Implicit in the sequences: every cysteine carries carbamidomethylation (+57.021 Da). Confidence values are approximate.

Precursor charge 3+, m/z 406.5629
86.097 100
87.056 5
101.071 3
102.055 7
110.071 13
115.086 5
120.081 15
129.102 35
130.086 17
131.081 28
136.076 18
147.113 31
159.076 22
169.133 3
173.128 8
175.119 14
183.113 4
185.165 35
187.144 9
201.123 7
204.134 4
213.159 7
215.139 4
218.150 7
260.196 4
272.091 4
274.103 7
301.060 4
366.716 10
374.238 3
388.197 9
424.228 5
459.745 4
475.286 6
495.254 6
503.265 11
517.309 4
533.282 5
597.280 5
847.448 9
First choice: none found
Neutral mass: 1216.667 Da

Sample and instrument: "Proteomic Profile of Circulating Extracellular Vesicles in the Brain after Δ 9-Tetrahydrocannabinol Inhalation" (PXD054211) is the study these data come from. The analysed material came from Rattus norvegicus. Conditions of this sample: strain: Wistar; material: cerebrospinal fluid extracellular vesicles; extract: size-exclusion EV isolation, RIPA lysis, tryptic digest. For digestion, trypsin was used. Instrument | Q Exactive HF-X.